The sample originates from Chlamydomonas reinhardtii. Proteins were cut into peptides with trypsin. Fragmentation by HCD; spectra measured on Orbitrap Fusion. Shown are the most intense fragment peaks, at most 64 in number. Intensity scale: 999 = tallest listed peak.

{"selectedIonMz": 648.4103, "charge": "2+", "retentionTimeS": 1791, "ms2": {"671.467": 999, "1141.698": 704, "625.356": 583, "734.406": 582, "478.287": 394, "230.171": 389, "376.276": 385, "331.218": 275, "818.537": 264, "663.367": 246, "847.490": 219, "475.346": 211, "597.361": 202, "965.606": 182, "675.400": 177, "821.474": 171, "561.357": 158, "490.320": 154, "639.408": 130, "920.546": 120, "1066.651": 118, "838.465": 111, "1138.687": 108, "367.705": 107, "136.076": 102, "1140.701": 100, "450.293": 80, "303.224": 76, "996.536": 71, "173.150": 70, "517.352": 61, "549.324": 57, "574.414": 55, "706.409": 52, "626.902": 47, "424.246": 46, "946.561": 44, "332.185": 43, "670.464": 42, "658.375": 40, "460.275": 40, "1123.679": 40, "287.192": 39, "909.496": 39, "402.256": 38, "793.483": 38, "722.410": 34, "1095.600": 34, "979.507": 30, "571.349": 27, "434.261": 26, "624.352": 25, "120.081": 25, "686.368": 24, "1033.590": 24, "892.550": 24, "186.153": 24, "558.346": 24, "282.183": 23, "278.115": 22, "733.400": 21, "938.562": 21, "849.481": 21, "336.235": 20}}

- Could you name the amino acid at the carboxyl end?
  K, lysine.

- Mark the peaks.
  m/z 376.276: y1
m/z 475.346: y2
m/z 574.414: y3
m/z 671.467: y4
m/z 336.235: y4^2
m/z 818.537: y5
m/z 965.606: y6
m/z 331.218: b1
m/z 478.287: b2
m/z 625.356: b3
m/z 722.410: b4
m/z 821.474: b5
m/z 920.546: b6
m/z 460.275: b2-H2O
m/z 303.224: a1
m/z 450.293: a2
m/z 597.361: a3
m/z 793.483: a5
m/z 892.550: a6
m/z 639.408: precursor-H2O^2
m/z 120.081: F immonium
m/z 230.171: tag ion

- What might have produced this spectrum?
  (+229.16)-TFFPVVK(+229.16)
Confidence: firm, 99%

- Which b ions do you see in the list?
  b1, b2, b3, b4, b5 and b6.

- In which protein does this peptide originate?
  Pherophorin domain-containing protein (CHLRE_12g551552v5, A0A2K3D739), residues 425 to 431.